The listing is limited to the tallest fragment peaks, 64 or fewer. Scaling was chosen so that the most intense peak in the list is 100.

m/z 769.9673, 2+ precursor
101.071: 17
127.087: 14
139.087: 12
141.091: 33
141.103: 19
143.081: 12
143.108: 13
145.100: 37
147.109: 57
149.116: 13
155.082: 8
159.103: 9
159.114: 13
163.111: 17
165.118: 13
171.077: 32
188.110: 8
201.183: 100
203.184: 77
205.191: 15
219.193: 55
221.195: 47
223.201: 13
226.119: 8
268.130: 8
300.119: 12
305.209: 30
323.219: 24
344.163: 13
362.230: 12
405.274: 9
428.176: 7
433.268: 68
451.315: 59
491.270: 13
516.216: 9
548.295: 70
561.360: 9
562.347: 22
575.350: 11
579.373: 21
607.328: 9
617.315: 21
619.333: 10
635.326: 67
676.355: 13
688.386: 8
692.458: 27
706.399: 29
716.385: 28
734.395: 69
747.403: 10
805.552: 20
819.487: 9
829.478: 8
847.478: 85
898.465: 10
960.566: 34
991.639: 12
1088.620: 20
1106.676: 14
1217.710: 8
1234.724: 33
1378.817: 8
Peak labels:
* 451.32 = y1 +K[+304.2054]
* 579.37 = y2 +Q
* 692.46 = y3 +L
* 991.64 = y6 +SVL
* 1106.68 = y7 +N[+0.9840]
* 433.27 = b1 +[+304.2054]-Q
* 548.30 = b2 +N[+0.9840]
* 635.33 = b3 +S
* 734.40 = b4 +V
* 847.48 = b5 +L
* 960.57 = b6 +L
* 1088.62 = b7 +Q
* 561.36 = y2-H2O
* 562.35 = y2-NH3
* 617.32 = b3-H2O
* 716.39 = b4-H2O
* 405.27 = a1
* 607.33 = a3
* 706.40 = a4
* 819.49 = a5
* 101.07 = immonium Q
* 305.21 = tag ion
Leading candidate: [+304.2054]-QN[+0.9840]SVLLQK[+304.2054]
Probability: 0.99
Also possible: none in contention
Molecular formula: C54[13C]14H119N17[15N]2O20; Monoisotopic mass: 1537.9289 Da; Backbone bonds with an ion: 7 of 7; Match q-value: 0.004; Measured neutral mass: 1537.920 Da; Order taken from the database: none

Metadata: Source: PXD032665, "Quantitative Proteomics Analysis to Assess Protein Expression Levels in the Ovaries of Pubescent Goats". The biological material was derived from Capra hircus. Experimental condition: strain: Anhui white goat; material: ovary; itraq mix: prepubertal and pubertal ovaries. The sample was digested using trypsin. Note that the instrument was Q Exactive HF.